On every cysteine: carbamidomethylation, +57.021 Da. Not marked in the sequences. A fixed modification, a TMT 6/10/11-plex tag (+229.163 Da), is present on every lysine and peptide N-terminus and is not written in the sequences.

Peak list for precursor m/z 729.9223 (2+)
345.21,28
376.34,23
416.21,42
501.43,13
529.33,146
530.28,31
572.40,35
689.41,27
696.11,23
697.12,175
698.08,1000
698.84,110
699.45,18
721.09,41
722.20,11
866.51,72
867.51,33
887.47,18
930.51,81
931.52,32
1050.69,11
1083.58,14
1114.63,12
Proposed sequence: DALPNM[+15.9949]PVK
Probability: 0.99
Close rivals: nothing close
Mods: oxidation on M6; Elemental formula: C59[13C]8H113N13[15N]2O18S; Precursor mass error: -1.2 ppm; Bond coverage: 5 of 8; Protein's organism: Synechococcus elongatus; Neutral mass: 1457.830 Da
Annotated peaks: 345.21 -> b1 | 376.34 -> y1 | 416.21 -> b2 | 529.33 -> b3 | 530.28 -> b3 M+1 | 572.40 -> y3 | 721.09 -> precursor-18^2+ | 887.47 -> b6 | 930.51 -> y6 | 931.52 -> y6 M+1 | 1083.58 -> b8 | 1114.63 -> y8

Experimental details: Sample: Synechococcus elongatus PCC 7942 = FACHB-805. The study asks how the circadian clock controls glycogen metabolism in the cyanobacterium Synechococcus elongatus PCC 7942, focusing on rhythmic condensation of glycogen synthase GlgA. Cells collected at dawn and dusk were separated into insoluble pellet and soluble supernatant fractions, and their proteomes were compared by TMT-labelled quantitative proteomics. The proteins were cleaved with trypsin. The peptide ions were fragmented by CID; the mass spectrometer was Orbitrap Fusion Lumos. Low-resolution MS/MS; allow 0.5 m/z on fragment masses.